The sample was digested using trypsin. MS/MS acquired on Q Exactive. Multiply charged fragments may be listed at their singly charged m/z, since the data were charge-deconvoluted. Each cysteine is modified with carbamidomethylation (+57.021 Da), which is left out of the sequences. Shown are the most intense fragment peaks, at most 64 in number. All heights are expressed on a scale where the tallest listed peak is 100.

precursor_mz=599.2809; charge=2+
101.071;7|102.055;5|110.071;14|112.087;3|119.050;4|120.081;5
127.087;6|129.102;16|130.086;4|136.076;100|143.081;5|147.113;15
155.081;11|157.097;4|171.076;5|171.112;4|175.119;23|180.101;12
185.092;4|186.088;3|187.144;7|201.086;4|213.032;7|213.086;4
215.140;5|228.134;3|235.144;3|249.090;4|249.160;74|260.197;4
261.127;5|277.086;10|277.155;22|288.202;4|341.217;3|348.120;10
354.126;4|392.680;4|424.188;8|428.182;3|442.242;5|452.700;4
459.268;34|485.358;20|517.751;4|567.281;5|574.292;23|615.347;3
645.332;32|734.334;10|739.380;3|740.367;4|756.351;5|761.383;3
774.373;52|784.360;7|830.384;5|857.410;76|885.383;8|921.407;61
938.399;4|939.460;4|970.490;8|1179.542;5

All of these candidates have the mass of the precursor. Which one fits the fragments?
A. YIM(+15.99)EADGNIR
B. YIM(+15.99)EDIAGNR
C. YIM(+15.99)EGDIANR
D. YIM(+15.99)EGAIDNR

Chosen: A (YIM(+15.99)EADGNIR).

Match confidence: 0.99
Annotation: {"136.08": "imm(Y)", "857.41": "y8-CH4SO", "249.16": "a2", "921.41": "y8", "774.37": "y7", "459.27": "y4", "645.33": "y6", "175.12": "y1", "574.29": "y5", "277.16": "b2", "348.12": "internal M(+15.99)EA", "277.09": "internal M(+15.99)E", "424.19": "b3", "970.49": "y9-CH4SO", "567.28": "precursor-CH4SO²⁺", "102.06": "imm(E)", "261.13": "internal IM(+15.99)", "442.24": "y4-NH3", "249.09": "internal M(+15.99)E-CO", "201.09": "internal EA", "288.20": "y2", "517.75": "y9²⁺", "452.70": "y8-NH3²⁺", "112.09": "imm(R-NH3)", "228.13": "internal NI"}